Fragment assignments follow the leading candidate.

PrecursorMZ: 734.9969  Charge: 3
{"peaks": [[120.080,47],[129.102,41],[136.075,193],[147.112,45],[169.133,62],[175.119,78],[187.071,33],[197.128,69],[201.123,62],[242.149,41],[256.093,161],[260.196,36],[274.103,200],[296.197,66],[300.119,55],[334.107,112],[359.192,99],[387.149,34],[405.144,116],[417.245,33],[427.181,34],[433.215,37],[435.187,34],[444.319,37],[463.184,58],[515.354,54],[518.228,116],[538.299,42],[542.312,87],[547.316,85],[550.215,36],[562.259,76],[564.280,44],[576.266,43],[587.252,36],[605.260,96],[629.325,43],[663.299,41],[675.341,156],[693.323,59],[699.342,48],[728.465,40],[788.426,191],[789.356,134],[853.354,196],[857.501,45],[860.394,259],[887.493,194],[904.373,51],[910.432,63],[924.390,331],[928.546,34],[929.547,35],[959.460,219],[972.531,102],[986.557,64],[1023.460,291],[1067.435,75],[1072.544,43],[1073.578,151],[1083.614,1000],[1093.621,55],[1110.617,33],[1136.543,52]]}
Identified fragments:
175.119 → y(1)
417.245 → y(3)
564.280 → y(4)
693.323 → y(5)
853.354 → y(6)
427.181 → y(6) 2+
924.390 → y(7)
1023.460 → y(8)
1136.543 → y(9)
187.071 → b(2)
334.107 → b(3)
405.144 → b(4)
518.228 → b(5)
605.260 → b(6)
904.373 → b(9)
1067.435 → b(10)
629.325 → y(5)-CH4SO
789.356 → y(6)-CH4SO
860.394 → y(7)-CH4SO
959.460 → y(8)-CH4SO
1072.544 → y(9)-CH4SO
587.252 → b(6)-H2O
300.119 → int PSD
387.149 → int SPSD
463.184 → int PSDY
576.266 → int PSDYI
136.075 → Imm-Y
Interpretation: DAM(ox)ALSPSDYIVAC(cam)EM(ox)LER [0.99]
Molecular formula: C91H147N23O34S3; Calculated mass: 2201.9643 Da; Precursor mass error: +2.1 ppm; Explained intensity: 44%; Backbone bonds with an ion: 14 of 18; Protein's organism: Pisum sativum; Measured neutral mass: 2201.969 Da; Order not fixed by the main ion series: D1-A2, P7-D9, L17-E18

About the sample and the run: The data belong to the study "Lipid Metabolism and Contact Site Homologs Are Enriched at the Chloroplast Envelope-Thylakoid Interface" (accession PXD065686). Source organism: Lathyrus oleraceus. The protease here was trypsin. Acquisition instrument: Orbitrap Eclipse.